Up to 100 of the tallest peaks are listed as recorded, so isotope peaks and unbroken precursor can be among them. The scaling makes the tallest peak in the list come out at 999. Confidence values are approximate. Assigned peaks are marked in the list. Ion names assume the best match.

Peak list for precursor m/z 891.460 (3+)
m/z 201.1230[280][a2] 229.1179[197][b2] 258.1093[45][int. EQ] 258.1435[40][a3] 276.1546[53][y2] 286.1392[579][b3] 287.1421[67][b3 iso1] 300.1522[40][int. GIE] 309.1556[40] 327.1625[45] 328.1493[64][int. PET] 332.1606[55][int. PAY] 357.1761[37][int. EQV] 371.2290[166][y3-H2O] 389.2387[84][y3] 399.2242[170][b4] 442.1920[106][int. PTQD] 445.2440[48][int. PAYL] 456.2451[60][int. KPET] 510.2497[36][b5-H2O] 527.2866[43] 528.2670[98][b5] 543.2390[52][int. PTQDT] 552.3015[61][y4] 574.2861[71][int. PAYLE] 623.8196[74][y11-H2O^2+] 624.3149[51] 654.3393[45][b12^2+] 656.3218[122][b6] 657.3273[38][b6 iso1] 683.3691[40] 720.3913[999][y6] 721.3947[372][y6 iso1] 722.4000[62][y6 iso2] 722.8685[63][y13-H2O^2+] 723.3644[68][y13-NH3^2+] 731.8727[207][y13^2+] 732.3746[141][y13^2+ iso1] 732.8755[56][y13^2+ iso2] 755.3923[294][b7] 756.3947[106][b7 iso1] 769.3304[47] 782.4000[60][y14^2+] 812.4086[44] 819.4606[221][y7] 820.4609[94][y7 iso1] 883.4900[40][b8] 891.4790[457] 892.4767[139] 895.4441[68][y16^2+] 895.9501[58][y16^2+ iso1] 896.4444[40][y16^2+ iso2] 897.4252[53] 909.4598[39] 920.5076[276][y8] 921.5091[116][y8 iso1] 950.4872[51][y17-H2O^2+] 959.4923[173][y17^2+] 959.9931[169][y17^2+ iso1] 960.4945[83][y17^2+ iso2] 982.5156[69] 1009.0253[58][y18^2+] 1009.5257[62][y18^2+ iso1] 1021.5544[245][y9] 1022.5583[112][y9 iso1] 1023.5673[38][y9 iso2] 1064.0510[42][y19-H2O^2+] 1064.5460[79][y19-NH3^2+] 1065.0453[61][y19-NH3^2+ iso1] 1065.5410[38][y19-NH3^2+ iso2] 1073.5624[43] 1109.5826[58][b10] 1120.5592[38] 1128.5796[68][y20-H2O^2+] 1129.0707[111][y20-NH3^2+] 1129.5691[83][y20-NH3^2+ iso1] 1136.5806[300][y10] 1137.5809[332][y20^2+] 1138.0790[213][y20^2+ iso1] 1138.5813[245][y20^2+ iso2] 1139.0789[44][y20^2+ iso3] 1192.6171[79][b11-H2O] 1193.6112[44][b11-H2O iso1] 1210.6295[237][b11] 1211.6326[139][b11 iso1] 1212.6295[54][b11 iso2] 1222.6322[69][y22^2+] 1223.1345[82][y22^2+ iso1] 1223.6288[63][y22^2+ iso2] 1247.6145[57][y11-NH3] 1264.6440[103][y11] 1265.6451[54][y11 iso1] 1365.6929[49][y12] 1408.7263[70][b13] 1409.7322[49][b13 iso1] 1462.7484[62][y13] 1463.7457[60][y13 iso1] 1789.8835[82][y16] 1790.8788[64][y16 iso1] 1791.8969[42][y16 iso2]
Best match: DLGIEQVKPETPTQDTTVPAYLEK
P(correct): 0.99
Alternatives: none
Modified residues: none; Formula: C118H190N28O42; Monoisotopic mass: 2671.3592 Da; Bonds covered: 19 of 23; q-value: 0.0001; Neutral mass: 2671.358 Da

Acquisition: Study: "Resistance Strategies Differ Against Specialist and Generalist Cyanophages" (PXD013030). Recorded for this sample: organism: Synechococcus; treatment: cyanophage infection. The digestion used trypsin. Fragmentation by HCD; spectra measured on Q Exactive.